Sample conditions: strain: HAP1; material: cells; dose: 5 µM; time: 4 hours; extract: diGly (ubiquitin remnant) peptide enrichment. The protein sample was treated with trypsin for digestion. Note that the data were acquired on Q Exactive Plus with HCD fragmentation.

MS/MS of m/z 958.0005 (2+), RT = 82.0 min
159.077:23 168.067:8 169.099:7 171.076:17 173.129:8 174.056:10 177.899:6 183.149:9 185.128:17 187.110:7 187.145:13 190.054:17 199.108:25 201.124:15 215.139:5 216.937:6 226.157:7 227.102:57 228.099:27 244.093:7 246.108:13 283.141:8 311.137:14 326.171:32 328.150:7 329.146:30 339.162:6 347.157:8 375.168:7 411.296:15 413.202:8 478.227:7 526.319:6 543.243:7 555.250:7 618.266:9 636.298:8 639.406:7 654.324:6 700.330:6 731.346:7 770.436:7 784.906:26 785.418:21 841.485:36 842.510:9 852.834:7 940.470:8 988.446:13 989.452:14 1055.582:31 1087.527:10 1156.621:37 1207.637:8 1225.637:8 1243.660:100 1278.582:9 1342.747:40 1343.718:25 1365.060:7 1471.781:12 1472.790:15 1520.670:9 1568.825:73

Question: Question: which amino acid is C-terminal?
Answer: R = arginine.

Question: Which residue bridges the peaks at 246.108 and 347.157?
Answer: The step is 101.049; threonine (T) has residue mass 101.048 and matches it.

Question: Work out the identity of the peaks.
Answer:
m/z 159.08: b2
m/z 169.10: int. VS-H2O
m/z 173.13: int. TV-CO
m/z 185.13: y1
m/z 187.11: int. VS
m/z 199.11: int. TP
m/z 201.12: int. TV
m/z 227.10: int. PE
m/z 228.10: b3-H2O
m/z 246.11: b3
m/z 326.17: int. PEV
m/z 328.15: int. TPE
m/z 329.15: b4-H2O
m/z 347.16: b4
m/z 411.30: y3
m/z 413.20: int. PEVS
m/z 526.32: y4
m/z 639.41: y5
m/z 841.49: y7
m/z 1055.58: y9
m/z 1156.62: y10
m/z 1243.66: y11
m/z 1471.78: y13
m/z 1472.79: y13 isotope
m/z 1568.83: y14

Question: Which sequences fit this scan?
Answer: TGSTPEVSTVDAMLDLIR(+10) [probable]

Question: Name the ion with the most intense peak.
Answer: The ion observed at m/z 1243.660 is y11. It represents the last 11 residues (STVDAMLDLIR), charge 1+.

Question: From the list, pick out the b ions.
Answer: b2, b3 and b4.